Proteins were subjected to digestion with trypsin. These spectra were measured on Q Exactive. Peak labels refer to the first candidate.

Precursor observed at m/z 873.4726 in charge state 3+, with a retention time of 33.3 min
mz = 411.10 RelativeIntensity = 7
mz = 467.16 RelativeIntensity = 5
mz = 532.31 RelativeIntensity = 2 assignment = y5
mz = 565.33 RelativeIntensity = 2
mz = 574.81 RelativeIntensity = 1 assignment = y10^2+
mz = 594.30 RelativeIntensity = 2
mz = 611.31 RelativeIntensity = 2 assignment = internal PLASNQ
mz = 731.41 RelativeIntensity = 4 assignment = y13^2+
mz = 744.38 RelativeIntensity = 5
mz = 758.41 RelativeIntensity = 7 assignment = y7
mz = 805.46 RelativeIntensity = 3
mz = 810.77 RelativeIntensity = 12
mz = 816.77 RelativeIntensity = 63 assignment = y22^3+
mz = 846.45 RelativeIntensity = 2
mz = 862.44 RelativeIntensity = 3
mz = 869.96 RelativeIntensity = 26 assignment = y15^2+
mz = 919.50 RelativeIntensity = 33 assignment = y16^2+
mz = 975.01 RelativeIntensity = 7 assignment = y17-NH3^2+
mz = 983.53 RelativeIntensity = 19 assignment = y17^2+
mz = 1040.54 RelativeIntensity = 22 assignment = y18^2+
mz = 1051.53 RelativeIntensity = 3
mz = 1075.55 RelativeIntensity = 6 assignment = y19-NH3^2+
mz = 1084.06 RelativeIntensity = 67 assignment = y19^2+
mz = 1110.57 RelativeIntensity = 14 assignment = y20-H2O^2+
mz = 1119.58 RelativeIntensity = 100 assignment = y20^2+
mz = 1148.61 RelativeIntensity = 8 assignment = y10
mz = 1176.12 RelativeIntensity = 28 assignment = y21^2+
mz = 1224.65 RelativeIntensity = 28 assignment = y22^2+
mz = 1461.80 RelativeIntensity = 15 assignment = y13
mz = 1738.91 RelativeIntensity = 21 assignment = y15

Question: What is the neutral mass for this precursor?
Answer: The m/z less the proton mass (1.00728), all multiplied by 3, is 2617.396 Da.

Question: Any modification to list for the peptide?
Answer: Modifications to report: none.

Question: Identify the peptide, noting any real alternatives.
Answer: GIPLASNQVNYSLIYRAPEQTGVK
Confidence: 0.99